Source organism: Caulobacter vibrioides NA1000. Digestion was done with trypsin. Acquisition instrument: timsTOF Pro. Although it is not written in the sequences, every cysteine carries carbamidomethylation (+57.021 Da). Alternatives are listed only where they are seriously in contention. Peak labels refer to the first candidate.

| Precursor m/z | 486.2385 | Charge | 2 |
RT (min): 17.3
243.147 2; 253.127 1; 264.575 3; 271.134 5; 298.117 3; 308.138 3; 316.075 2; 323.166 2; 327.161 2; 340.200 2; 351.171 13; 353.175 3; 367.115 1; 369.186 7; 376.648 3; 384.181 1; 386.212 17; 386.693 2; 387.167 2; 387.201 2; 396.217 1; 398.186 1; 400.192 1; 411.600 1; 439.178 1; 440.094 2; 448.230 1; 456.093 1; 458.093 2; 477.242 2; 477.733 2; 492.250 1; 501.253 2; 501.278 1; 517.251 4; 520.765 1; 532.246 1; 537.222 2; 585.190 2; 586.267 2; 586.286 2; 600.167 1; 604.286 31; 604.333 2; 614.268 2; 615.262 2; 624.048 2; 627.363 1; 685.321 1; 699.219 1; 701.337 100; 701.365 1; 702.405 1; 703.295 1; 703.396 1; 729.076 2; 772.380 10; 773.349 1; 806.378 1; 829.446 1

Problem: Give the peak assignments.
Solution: 386.212 [y3 +PNR]; 517.251 [y4 +M]; 604.286 [y5 +S]; 701.337 [y6 +P]; 351.171 [y6^2]; 772.380 [y7 +A]; 386.693 [y7^2]; 586.267 [b7]; 369.186 [y3-NH3]; 253.127 [b4-H2O]; 477.242 [parent-H2O^2]; 477.733 [parent-NH3^2]; 387.167 [internal APSM]

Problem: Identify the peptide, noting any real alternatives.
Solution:
1) AGAAPSMPNR (prob. 99%)

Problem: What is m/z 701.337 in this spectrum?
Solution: m/z 701.337 is labelled y6, which refers to the last 6 residues (PSMPNR), charge 1+.

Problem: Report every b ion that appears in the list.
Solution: b7.

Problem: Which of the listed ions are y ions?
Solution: y3, y4, y5, y6 and y7.

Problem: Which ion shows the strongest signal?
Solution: m/z 701.337, ion y6, the last 6 residues (PSMPNR), charge 1+.